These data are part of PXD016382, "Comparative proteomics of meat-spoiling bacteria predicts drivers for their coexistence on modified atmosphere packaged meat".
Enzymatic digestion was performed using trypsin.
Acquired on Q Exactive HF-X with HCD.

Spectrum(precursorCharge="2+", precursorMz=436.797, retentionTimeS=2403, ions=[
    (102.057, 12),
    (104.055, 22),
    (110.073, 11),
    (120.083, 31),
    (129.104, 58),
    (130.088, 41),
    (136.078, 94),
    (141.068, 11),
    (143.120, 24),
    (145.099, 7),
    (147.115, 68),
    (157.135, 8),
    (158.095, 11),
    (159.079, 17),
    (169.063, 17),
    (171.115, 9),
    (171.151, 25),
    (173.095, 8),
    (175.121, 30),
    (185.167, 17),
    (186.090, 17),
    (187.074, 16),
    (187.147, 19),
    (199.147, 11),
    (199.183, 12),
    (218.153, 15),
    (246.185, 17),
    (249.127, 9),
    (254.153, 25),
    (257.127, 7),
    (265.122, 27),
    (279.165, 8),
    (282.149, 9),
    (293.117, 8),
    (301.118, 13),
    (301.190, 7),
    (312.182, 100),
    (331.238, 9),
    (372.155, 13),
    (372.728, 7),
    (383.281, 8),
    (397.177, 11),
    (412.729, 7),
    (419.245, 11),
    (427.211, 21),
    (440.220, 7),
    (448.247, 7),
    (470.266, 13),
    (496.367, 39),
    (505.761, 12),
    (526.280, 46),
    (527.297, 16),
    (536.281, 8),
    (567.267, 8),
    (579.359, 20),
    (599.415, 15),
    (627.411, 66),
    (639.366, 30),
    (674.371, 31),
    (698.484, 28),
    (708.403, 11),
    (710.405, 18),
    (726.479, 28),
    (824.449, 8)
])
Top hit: RILIMVK, 70% / RILLMVK, 10%
Annotation (first sequence):
| m/z | ion |
|---|---|
| 104.055 | immonium M |
| 129.104 | y1-H2O |
| 130.088 | y1-NH3 |
| 147.115 | y1 |
| 246.185 | y2 |
| 383.281 | b3 |
| 496.367 | b4 |
| 599.415 | a5 |
| 627.411 | b5 |
| 698.484 | a6 |
| 726.479 | b6 |
Probably mixed in: EGIDANALVDHR/3 at m/z 437.23, with y1 175.121, b2 187.074, y2 312.182, y3 427.211, y4 526.280, y5 639.366, y6 710.405, y7 824.449